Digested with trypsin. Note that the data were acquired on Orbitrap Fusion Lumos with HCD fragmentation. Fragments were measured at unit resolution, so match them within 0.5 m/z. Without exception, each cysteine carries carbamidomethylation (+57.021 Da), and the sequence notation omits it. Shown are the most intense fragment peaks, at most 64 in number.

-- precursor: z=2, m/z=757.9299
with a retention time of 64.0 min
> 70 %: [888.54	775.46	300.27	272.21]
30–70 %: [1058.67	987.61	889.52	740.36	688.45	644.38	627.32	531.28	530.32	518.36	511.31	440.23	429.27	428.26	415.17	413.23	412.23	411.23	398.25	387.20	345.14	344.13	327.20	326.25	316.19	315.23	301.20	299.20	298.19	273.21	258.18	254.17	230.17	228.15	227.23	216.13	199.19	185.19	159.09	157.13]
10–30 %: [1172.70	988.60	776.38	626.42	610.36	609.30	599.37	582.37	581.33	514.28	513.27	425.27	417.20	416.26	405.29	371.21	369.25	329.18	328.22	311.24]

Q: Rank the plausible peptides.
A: LASANAVLSGLLEEK - high, 99%

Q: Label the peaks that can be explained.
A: 405.29 (y3) | 518.36 (y4) | 688.45 (y6) | 775.46 (y7) | 888.54 (y8) | 987.61 (y9) | 1058.67 (y10) | 1172.70 (y11) | 185.19 (b2) | 272.21 (b3) | 627.32 (b7) | 254.17 (b3-H2O) | 440.23 (b5-NH3) | 511.31 (b6-NH3) | 609.30 (b7-H2O) | 610.36 (b7-NH3) | 157.13 (a2) | 599.37 (a7) | 776.38 (y7 isotope) | 889.52 (y8 isotope) | 988.60 (y9 isotope)

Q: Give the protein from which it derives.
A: Uncharacterized protein (Tb11.01.1960, Q383Q9), residues 306 to 320.